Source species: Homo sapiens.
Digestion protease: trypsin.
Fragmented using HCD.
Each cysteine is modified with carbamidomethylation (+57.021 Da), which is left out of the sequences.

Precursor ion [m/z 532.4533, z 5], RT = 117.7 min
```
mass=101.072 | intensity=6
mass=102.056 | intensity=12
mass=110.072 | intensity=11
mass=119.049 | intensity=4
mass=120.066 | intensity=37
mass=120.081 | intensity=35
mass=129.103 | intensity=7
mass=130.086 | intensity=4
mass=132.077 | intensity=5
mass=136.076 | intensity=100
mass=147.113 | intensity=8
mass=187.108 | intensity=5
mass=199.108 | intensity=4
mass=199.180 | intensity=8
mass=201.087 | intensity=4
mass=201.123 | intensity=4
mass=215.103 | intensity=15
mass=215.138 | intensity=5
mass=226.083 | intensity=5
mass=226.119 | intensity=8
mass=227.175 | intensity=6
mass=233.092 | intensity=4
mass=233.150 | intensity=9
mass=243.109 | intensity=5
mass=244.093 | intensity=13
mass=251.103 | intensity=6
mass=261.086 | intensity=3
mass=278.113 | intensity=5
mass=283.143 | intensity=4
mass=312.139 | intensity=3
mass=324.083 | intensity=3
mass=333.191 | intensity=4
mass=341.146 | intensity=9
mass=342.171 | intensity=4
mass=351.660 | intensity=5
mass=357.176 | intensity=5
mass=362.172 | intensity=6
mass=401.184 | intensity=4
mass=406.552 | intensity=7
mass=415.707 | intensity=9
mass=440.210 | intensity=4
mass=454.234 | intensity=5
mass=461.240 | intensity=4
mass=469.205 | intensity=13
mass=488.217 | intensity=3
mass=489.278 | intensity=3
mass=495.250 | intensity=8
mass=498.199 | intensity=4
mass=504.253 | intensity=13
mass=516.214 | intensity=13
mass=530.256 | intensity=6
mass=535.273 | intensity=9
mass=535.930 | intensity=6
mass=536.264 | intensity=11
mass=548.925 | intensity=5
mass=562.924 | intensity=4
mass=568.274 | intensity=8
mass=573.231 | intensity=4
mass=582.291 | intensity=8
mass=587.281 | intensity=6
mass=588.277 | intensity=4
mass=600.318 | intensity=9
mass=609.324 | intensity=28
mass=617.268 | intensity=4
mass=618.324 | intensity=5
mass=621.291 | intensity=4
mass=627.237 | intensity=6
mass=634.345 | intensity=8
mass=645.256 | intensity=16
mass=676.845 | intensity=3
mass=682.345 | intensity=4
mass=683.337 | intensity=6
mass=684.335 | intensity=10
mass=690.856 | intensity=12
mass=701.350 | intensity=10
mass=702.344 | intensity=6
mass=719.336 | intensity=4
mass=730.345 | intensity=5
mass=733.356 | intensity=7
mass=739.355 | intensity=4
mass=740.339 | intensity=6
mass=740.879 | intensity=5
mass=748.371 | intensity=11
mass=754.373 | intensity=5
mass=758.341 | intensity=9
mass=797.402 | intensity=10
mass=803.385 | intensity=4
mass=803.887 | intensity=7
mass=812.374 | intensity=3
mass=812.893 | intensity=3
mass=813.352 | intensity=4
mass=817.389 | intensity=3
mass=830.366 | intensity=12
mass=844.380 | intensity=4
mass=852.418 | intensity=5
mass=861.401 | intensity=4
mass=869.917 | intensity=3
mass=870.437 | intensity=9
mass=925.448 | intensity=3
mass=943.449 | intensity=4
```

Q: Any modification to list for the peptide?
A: No, none.

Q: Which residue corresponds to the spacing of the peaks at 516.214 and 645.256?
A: Peak-to-peak difference 129.042; matches glutamate (E), residue mass 129.043.

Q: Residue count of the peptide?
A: It contains 22 residues.

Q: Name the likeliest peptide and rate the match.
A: {"PTMADELYNQDYPIHSVEDRHK": "confident"}

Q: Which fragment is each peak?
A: imm Q = 101.072 | imm E = 102.056 | imm H = 110.072 | y1-18 = 129.103 | y1-17 = 130.086 | imm Y = 136.076 | y1 = 147.113 | b2 = 199.108 | b3-18 = 312.139 | b4 = 401.184 | y10^3 = 406.552 | a5 = 488.217 | y8-18^2 = 495.250 | b5-18 = 498.199 | y8^2 = 504.253 | b5 = 516.214 | y10-18^2 = 600.318 | y10^2 = 609.324 | b6-18 = 627.237 | b6 = 645.256 | y11-17^2 = 682.345 | y5 = 684.335 | y11^2 = 690.856 | a7 = 730.345 | y12-18^2 = 739.355 | b7-18 = 740.339 | y12^2 = 748.371 | b7 = 758.341 | y13-18^2 = 803.385 | y13-17^2 = 803.887 | y7 = 870.437

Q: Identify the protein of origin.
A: Glycine amidinotransferase, mitochondrial (GATM, P50440), residues 216 to 237.

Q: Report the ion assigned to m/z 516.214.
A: m/z 516.214 is due to b5, that is, the first 5 residues (PTMAD), charge 1+.

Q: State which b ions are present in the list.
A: b2, b4, b5, b6 and b7.